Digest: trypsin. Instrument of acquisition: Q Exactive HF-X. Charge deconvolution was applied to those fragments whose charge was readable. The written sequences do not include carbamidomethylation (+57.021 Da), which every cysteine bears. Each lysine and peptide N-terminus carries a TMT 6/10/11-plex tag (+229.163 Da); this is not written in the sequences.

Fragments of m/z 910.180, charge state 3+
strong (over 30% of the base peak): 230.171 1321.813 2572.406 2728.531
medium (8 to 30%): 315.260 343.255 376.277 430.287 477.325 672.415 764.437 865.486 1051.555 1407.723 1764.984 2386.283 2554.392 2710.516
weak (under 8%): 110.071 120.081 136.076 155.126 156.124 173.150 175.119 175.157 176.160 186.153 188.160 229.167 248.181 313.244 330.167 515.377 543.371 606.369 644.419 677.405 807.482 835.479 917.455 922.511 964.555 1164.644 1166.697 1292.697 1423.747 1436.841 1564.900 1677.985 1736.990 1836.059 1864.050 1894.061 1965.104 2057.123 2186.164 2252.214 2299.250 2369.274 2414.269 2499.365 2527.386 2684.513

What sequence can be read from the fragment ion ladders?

Precursor m/z 910.180 at 3+ works out to 2727.518 Da neutral mass.

y series | from C-terminus | start H2O + H+ (19.018):
y1 376.277: +357.259 = K(+229.16)
y2 477.325: +101.048 = T
y3 606.369: +129.044 = E
y4 677.405: +71.036 = A
y5 764.437: +87.032 = S
y6 865.486: +101.049 = T
y7 964.555: +99.069 = V
y8 1321.813: +357.258 = K(+229.16)
y9 1436.841: +115.028 = D
y10 1564.900: +128.059 = Q
y11 1677.985: +113.085 = L/I
y13 1894.061: +216.076 = a gap consistent with D + T, or E + S
y14 2057.123: +163.062 = Y
y15 2186.164: +129.041 = E
y16 2299.250: +113.086 = L/I
y17 2386.283: +87.033 = S
MH+ minus the last y ion: 342.24 = L/I with the terminal +229.16

b series, N-terminal residue first, counted from a proton (1.007):
b1 343.255: +342.248 = L/I with the terminal +229.16
b2 430.287: +87.032 = S
b3 543.371: +113.084 = L/I
b4 672.415: +129.044 = E
b5 835.479: +163.064 = Y
b6 922.511: +87.032 = S
b7 1051.555: +129.044 = E
b8 1164.644: +113.089 = L/I
b9 1292.697: +128.053 = Q
b10 1407.723: +115.026 = D
b11 1764.984: +357.261 = K(+229.16)
b12 1864.050: +99.066 = V
b13 1965.104: +101.054 = T
b? 2252.214: +287.110 = a gap consistent with T + W
Final b -> MH+ less water: 458.30 = a gap consistent with K(+229.16) + T

ISLEYSELQDKVTSAETK is the matched peptide, and its calculated mass is 2727.515 Da. These steps cannot tell L from I.

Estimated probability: 0.99
Peaks accounted for: y1 +K 376.277 | y2 +T 477.325 | y3 +E 606.369 | y4 +A 677.405 | y5 +S 764.437 | y6 +T 865.486 | y7 +V 964.555 | y8 +K 1321.813 | y9 +D 1436.841 | y10 +Q 1564.900 | y11 +L 1677.985 | y13 +SE 1894.061 | y14 +Y 2057.123 | y15 +E 2186.164 | y16 +L 2299.250 | y17 +S 2386.283 | b1 +I 343.255 | b2 +S 430.287 | b3 +L 543.371 | b4 +E 672.415 | b5 +Y 835.479 | b6 +S 922.511 | b7 +E 1051.555 | b8 +L 1164.644 | b9 +Q 1292.697 | b10 +D 1407.723 | b11 +K 1764.984 | b12 +V 1864.050 | b13 +T 1965.104 | b16 +SAE 2252.214 | y17-NH3 2369.274 | a1 315.260 | a3 515.377 | a4 644.419 | a5 807.482 | a11 1736.990 | a12 1836.059 | parent 2728.531 | internal SLE 330.167 | Y immonium 136.076 | intact tag 230.171